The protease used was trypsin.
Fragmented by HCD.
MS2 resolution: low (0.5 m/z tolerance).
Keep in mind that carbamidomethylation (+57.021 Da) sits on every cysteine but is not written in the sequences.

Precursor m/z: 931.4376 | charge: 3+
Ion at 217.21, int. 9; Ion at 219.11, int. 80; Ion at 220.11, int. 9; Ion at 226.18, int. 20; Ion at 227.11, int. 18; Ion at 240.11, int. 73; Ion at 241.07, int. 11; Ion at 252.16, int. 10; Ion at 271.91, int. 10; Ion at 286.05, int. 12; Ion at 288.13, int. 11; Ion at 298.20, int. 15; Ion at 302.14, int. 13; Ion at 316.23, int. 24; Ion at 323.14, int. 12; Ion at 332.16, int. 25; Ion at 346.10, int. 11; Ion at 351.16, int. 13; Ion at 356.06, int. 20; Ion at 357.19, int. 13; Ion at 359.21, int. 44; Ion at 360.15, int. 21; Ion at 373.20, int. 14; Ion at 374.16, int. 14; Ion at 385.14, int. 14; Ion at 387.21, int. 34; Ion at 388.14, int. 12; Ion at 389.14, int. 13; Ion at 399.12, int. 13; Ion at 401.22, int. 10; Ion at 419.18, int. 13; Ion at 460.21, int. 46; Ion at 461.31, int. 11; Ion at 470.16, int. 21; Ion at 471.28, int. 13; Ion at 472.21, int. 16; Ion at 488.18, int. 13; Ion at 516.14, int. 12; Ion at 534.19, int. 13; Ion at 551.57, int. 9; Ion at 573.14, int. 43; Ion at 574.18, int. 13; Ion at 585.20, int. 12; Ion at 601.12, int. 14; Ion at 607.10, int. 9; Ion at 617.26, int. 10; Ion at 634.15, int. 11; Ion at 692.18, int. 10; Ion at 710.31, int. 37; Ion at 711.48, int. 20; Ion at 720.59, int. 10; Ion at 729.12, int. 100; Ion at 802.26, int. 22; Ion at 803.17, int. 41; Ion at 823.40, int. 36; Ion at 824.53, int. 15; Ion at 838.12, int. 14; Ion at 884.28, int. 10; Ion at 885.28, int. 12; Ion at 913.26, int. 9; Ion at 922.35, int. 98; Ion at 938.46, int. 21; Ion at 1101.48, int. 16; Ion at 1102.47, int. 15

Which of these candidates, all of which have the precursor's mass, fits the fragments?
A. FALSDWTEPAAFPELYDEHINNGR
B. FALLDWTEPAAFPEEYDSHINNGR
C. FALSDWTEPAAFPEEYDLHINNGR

Option C.

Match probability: 99%
What each peak is: y3 (346.10), y4 (460.21), y5 (573.14), y6 (710.31), y7 (823.40), y8 (938.46), y9 (1101.48), y12^2 (729.12), y13^2 (802.26), y14^2 (838.12), y16^2 (922.35), b2 (219.11), b3 (332.16), b4 (419.18), b5 (534.19), b4-18 (401.22), y4 13C (461.31), y5 13C (574.18), y6 13C (711.48), y7 13C (824.53)